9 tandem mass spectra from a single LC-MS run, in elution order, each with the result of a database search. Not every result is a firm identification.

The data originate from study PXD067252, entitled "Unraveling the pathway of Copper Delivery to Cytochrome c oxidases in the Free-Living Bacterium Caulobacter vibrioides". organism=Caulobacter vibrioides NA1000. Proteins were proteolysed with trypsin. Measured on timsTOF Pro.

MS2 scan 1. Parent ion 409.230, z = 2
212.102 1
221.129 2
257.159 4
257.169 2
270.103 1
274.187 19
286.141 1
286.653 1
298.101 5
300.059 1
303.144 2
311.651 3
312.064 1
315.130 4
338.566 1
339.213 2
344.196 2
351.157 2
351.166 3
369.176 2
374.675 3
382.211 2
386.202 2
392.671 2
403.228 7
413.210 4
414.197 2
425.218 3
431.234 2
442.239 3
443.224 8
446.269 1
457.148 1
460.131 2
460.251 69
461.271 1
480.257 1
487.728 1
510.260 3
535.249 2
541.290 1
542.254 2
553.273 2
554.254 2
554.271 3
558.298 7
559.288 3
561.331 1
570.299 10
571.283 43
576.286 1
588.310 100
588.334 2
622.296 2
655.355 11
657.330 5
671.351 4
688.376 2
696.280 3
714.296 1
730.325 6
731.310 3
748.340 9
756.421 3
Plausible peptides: no reliable match
Precursor neutral mass: 816.445 Da

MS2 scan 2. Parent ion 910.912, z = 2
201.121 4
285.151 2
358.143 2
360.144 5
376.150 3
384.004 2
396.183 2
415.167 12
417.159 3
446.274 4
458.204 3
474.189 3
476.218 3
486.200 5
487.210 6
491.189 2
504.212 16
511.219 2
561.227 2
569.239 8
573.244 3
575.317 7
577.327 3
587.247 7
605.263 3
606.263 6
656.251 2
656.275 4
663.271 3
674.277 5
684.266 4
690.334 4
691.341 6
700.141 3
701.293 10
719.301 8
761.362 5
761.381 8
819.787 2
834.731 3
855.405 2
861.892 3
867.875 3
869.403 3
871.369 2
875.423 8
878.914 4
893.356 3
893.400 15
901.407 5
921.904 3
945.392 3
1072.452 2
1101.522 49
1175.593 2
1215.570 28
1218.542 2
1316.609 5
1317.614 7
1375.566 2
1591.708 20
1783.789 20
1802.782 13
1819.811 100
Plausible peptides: no peptide assigned
Precursor neutral mass: 1819.809 Da
Seems to contain ions of: EVM[Oxidation]GATNPENADEGTIR [z=2] - y4 = 446.274; b5 = 504.212; y5 = 575.317; b6 = 605.263; b7 = 719.301; y7 = 761.381; y8 = 875.423; b9 = 945.392; y10 = 1101.522; y12 = 1316.609; y15 = 1591.708

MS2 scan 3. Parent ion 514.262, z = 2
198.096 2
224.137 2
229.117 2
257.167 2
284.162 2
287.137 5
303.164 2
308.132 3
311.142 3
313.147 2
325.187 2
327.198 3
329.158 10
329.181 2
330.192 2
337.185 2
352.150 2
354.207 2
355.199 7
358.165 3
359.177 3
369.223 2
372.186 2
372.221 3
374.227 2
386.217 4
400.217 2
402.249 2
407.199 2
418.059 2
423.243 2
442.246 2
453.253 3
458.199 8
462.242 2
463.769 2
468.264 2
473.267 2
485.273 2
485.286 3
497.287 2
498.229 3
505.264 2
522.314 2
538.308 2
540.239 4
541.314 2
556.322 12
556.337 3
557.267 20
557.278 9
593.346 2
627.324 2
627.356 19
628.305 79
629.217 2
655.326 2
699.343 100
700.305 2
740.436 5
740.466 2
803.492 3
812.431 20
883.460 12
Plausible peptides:
1) TGAGNPGPAASK: 45%
2) something else: 55%
Precursor neutral mass: 1026.509 Da
Peak assignments: y5 = 473.267; y7 = 627.356; b4 = 287.137; b6 = 498.229; p-H2O^2 = 505.264

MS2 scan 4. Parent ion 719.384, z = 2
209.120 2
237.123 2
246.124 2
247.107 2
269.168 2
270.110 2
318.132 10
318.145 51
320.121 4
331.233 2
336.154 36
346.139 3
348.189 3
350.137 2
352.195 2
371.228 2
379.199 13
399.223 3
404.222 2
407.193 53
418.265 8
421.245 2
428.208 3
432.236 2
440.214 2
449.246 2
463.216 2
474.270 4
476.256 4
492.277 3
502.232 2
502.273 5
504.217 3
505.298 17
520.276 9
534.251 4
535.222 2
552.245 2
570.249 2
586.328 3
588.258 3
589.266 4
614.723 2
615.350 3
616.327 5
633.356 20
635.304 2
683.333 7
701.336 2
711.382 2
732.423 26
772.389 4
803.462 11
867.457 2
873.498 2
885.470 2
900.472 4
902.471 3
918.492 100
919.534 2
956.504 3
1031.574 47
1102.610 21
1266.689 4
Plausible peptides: unknown
Precursor neutral mass: 1436.753 Da
Seems to contain ions of: ATYAINAVQSSLAK [z=2] - y3 = 331.233; b3 = 336.154; b4 = 407.193; y4 = 418.265; y5 = 505.298; b5 = 520.276; y6 = 633.356; y7 = 732.423; y8 = 803.462

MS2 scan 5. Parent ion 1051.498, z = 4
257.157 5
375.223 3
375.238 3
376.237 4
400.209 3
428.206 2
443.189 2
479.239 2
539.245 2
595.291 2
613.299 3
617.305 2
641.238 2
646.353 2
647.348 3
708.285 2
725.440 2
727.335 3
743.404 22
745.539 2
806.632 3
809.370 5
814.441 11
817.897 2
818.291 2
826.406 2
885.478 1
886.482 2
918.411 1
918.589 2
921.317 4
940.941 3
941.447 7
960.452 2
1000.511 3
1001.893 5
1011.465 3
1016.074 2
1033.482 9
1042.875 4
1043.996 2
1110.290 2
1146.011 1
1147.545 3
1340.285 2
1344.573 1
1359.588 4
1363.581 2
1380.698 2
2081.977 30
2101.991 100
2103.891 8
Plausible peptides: unidentified
Precursor neutral mass: 4201.963 Da

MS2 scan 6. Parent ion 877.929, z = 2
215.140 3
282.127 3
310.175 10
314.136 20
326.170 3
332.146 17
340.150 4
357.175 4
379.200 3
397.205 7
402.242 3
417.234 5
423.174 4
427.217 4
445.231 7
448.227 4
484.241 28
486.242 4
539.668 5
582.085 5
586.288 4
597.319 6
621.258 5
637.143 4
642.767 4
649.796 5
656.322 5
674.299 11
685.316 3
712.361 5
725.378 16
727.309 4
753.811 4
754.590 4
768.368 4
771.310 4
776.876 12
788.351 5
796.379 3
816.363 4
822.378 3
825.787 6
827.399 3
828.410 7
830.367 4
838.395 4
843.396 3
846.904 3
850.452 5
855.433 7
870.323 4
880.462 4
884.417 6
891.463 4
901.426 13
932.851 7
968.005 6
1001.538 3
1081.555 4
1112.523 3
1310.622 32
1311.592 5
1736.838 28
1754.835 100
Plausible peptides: not identified
Precursor neutral mass: 1753.843 Da

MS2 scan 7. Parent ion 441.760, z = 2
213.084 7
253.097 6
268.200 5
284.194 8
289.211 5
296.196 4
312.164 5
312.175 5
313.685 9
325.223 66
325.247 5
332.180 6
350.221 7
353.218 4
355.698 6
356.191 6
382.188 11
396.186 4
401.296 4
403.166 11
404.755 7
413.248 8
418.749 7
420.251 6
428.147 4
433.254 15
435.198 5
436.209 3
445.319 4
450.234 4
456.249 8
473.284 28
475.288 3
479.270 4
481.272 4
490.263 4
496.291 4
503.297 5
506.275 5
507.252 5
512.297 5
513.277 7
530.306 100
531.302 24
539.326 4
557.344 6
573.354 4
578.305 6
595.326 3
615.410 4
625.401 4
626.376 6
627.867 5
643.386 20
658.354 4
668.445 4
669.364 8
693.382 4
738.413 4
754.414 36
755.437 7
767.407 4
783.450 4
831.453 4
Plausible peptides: no confident match
Precursor neutral mass: 881.505 Da

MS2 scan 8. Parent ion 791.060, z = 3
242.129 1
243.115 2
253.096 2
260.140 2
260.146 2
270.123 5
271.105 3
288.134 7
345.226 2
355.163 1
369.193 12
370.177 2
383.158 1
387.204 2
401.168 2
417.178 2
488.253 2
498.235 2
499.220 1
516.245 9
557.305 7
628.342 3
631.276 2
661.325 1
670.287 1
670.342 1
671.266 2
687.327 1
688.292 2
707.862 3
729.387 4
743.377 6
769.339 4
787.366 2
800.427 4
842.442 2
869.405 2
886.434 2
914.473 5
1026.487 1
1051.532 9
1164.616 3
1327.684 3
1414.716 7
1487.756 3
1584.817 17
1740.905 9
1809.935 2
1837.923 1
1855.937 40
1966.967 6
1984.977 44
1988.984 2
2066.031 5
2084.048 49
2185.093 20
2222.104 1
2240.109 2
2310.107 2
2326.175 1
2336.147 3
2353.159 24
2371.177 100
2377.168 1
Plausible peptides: unidentified
Precursor neutral mass: 2370.158 Da
Seems to contain ions of: WTVENGVVASYIHNATAPDLGR [z=3] - b2 = 288.134; y3 = 345.226; b3 = 387.204; b4 = 516.245; y5 = 557.305; y6 = 628.342; y7 = 729.387; y8 = 800.427; y9 = 914.473; y10 = 1051.532; y11 = 1164.616; y12 = 1327.684; y13 = 1414.716; y15 = 1584.817; y17 = 1740.905

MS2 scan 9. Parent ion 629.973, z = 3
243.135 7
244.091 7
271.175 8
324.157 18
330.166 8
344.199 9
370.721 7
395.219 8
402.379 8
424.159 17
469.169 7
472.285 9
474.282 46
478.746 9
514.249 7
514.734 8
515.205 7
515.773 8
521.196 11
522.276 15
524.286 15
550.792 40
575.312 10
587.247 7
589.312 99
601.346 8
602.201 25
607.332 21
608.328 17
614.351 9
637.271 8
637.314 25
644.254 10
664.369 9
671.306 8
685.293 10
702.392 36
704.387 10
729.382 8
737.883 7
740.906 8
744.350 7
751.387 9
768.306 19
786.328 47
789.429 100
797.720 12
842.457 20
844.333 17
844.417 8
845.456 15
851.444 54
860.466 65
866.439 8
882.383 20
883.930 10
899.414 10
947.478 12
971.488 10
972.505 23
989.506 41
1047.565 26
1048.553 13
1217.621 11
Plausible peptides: unassigned
Precursor neutral mass: 1886.897 Da